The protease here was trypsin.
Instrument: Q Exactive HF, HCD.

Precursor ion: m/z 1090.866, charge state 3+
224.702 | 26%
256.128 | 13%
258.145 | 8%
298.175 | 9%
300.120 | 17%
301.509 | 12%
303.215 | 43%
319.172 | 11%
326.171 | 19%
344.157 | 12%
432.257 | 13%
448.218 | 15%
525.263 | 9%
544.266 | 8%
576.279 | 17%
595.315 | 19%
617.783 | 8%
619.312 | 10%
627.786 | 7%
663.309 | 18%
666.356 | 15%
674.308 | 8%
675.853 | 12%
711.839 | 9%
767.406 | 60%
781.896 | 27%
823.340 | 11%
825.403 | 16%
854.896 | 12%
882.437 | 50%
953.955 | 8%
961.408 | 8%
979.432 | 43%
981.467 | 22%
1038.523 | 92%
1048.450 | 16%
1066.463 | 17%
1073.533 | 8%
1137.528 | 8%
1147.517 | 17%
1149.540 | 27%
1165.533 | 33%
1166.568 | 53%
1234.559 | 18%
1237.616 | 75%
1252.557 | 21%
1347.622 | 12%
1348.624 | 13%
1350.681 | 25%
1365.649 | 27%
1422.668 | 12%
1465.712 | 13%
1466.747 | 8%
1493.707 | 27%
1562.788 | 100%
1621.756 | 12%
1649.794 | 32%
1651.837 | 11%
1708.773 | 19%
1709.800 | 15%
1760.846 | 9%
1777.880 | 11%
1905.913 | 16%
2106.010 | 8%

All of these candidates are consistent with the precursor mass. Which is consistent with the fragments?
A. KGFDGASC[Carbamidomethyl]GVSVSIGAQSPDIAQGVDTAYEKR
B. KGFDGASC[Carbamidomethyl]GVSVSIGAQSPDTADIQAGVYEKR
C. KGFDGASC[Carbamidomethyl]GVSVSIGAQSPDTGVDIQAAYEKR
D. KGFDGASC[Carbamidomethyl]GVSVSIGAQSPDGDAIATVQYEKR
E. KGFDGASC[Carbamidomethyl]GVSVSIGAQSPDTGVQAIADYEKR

Answer: A
Matched b and y ions per candidate: 35 for A, 28 for B, 29 for C, 28 for D and 28 for E.

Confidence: near certain
Peak annotations: {"y14": 1562.788, "y9": 1038.523, "y11": 1237.616, "y6": 767.406, "y10": 1166.568, "y7": 882.437, "b10": 979.432, "y2": 303.215, "b12": 1165.533, "y15": 1649.794, "y14(2+)": 781.896, "b14": 1365.649, "y10-17": 1149.540, "b16": 1493.707, "y12": 1350.681, "b13": 1252.557, "y4": 595.315, "b18": 1708.773, "PDI internal": 326.171, "b7": 663.309, "b13-18": 1234.559, "b6": 576.279, "b11": 1066.463, "SPD internal": 300.120, "b12-18": 1147.517, "y18": 1905.913, "y15(2+)": 825.403, "b11-18": 1048.450, "b4": 448.218, "y5": 666.356, "y13": 1465.712, "y3": 432.257, "b14-17": 1348.624, "y12(2+)": 675.853, "b18(2+)": 854.896, "b14-18": 1347.622, "GAQS internal": 344.157, "b15": 1422.668, "b17": 1621.756, "y16": 1777.880, "b8": 823.340, "y11(2+)": 619.312, "y16-17": 1760.846, "b15(2+)": 711.839, "PDIAQ internal": 525.263, "b13-18(2+)": 617.783, "b10-18": 961.408, "a12": 1137.528, "y20": 2106.010, "EK internal": 258.145}